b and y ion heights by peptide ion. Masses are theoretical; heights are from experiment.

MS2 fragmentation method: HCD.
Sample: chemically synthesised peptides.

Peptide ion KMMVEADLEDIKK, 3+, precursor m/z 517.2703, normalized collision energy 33
147.1128 <230> "y1"
194.6496 <54> "y3 2+"
252.1630 <27> "y4 2+"
260.1427 <81> "b2"
275.2078 <446> "y2"
310.1508 <54> "b5 2+"
316.6843 <54> "y5 2+"
345.6693 <27> "b6 2+"
373.2263 <338> "y6 2+"
388.2918 <351> "y3"
391.1832 <203> "b3"
403.1828 <27> "b7 2+"
430.7398 <122> "y7 2+"
466.2584 <108> "y8 2+"
490.2516 <486> "b4"
503.3188 <648> "y4"
530.7797 <41> "y9 2+"
580.3139 <81> "y10 2+"
619.2942 <486> "b5"
632.3614 <1000> "y5"
645.8341 <108> "y11 2+"
690.3314 <203> "b6"
702.3491 <27> "b12 2+"
711.3544 <95> "y12 2+"
745.4454 <459> "y6"
805.3583 <851> "b7"
860.4724 <365> "y7"
918.4423 <95> "b8"
931.5095 <284> "y8"
1060.5521 <203> "y9"
1159.6205 <95> "y10"
1162.5118 <54> "b10"

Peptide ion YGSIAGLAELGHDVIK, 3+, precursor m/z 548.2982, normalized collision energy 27
147.1128 <130> "y1"
221.0921 <380> "b2"
260.1969 <60> "y2"
306.1792 <20> "y5 2+"
308.1241 <220> "b3"
334.6899 <20> "y6 2+"
359.2653 <40> "y3"
391.2320 <50> "y7 2+"
421.2082 <20> "b4"
455.7533 <30> "y8 2+"
474.2922 <30> "y4"
491.2718 <130> "y9 2+"
492.2453 <20> "b5"
547.8138 <80> "y10 2+"
576.3246 <440> "y11 2+"
611.3511 <60> "y5"
611.8431 <1000> "y12 2+"
662.3508 <20> "b7"
668.3726 <470> "y6"
711.9012 <440> "y14 2+"
740.4119 <650> "y15 2+"
781.4567 <130> "y7"
862.4305 <10> "b9"
910.4993 <110> "y8"
981.5364 <160> "y9"
1094.6205 <20> "y10"
1151.6418 <60> "y11"
1222.6790 <40> "y12"

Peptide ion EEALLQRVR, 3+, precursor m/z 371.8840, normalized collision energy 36
175.1190 <460> "y1"
215.6479 <20> "y3 2+"
259.0925 <30> "b2"
274.1874 <160> "y2"
279.6772 <230> "y4 2+"
336.2192 <1000> "y5 2+"
392.7612 <550> "y6 2+"
428.2798 <750> "y7 2+"
430.2885 <40> "y3"
492.8011 <80> "y8 2+"
558.3470 <110> "y4"
671.4311 <110> "y5"

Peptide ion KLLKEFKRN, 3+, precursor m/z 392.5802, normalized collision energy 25
242.1863 <41> "b2"
282.6663 <247> "y4 2+"
289.1619 <27> "y2"
347.1876 <27> "y5 2+"
355.2704 <27> "b3"
411.2350 <164> "y6 2+"
417.2568 <68> "y3"
467.7771 <425> "y7 2+"
524.3191 <1000> "y8 2+"
564.3253 <96> "y4"
612.4079 <27> "b5"
693.3679 <123> "y5"
821.4628 <68> "y6"